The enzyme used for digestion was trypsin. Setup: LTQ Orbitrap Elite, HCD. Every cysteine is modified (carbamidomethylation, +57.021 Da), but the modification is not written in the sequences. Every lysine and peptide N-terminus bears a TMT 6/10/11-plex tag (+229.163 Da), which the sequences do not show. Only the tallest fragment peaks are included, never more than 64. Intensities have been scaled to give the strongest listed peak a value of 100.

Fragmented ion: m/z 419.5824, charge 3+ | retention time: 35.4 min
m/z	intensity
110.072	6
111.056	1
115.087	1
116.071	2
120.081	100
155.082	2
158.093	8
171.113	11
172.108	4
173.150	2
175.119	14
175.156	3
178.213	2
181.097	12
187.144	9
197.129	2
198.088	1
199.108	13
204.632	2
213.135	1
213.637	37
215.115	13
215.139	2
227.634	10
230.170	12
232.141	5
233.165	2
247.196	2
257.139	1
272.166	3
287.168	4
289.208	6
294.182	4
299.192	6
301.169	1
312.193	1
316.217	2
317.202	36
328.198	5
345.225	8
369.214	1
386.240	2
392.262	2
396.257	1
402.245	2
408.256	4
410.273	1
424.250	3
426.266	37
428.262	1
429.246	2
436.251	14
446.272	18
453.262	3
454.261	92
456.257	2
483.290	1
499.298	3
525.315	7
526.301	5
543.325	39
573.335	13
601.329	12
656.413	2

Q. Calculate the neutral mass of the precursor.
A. First m/z − 1.00728, then × 3: 1255.725 Da.

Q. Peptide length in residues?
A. Number of residues: 9.

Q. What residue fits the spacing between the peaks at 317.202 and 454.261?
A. They sit 137.059 apart, and that matches histidine (H) (residue mass 137.059).

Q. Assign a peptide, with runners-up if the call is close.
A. SHFIPTIGR - almost certain

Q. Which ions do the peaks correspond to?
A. 120.081 is imm(F) | 454.261 is b2 | 543.325 is y5 | 426.266 is a2 | 317.202 is b1 | 446.272 is y4 | 175.119 is y1 | 436.251 is b2-H2O | 573.335 is a3 | 199.108 is PT internal | 215.115 is y2-NH3 | 230.170 is cleaved tag | 601.329 is b3 | 181.097 is PT-H2O internal | 171.113 is IG internal | 227.634 is b2^2+ | 187.144 is TI-CO internal | 345.225 is y3 | 158.093 is y1-NH3 | 525.315 is y5-H2O | 289.208 is a1 | 110.072 is imm(H) | 232.141 is y2 | 328.198 is y3-NH3 | 526.301 is y5-NH3 | 294.182 is IPT-H2O internal | 272.166 is y5^2+ | 215.139 is TI internal | 402.245 is y7^2+ | 429.246 is y4-NH3 | 656.413 is y6 | 197.129 is TI-H2O internal | 428.262 is y4-H2O | 301.169 is b3^2+ | 312.193 is IPT internal | 369.214 is PTIG internal

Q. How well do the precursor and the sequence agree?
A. +1.1 ppm, based on a calculated m/z of 419.5819.